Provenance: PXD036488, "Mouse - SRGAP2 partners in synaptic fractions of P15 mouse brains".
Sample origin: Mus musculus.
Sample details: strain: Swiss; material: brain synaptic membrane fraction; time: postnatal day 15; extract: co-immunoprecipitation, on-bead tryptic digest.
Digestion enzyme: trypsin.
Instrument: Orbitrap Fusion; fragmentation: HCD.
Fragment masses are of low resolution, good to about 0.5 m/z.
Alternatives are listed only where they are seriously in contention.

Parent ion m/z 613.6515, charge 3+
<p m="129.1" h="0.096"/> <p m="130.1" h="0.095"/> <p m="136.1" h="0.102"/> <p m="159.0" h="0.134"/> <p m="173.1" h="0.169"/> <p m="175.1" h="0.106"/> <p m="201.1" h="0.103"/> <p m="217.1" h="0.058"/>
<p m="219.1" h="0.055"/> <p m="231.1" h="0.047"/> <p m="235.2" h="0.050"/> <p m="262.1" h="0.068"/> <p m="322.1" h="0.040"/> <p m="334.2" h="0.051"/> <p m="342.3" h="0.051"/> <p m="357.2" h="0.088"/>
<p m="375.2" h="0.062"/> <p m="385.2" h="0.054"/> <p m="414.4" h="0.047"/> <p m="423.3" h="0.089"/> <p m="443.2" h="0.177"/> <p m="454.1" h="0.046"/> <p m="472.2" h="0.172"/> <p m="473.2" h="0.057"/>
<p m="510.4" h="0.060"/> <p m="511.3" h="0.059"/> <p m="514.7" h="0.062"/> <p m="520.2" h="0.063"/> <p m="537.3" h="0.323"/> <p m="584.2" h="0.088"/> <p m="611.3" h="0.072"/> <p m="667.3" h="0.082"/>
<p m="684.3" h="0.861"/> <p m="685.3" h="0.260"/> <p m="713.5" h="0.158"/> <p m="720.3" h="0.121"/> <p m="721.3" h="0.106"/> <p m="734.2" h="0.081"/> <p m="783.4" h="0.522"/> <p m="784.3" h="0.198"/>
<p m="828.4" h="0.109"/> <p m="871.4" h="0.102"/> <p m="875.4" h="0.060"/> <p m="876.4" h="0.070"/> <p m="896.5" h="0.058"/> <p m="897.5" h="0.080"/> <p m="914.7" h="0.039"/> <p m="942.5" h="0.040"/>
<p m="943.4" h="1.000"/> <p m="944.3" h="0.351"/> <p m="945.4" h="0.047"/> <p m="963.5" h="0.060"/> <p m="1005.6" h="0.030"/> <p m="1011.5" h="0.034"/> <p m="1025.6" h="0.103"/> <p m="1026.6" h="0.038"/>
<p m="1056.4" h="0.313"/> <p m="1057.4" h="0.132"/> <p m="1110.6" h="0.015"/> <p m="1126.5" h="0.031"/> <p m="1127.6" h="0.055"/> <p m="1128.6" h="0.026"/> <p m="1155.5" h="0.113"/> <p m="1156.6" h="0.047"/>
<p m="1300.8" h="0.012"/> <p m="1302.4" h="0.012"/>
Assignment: SIRNLEDDIVFNTFR (0.99)
Chemical formula: C81H127N23O26
Calculated monoisotopic mass: 1837.9323 Da
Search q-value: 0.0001
Taxon: Mus musculus
Measured neutral mass: 1837.933 Da
Order not shown by the fragments: N4-L5
Peak labels:
173.1  a2
175.1  y1
201.1  b2
322.1  y2
357.2  b3
423.3  y3
443.2  a4
472.2  b8++
537.3  y4
584.2  b5
667.3  y5-NH3
684.3  y5
685.3  y5 M+1
713.5  b6
783.4  y6
784.3  y6 M+1
828.4  b7
876.4  y14++
896.5  y7
943.4  b8
944.3  b8 M+1
1011.5  y8
1056.4  b9
1057.4  b9 M+1
1126.5  y9
1155.5  b10
1156.6  b10 M+1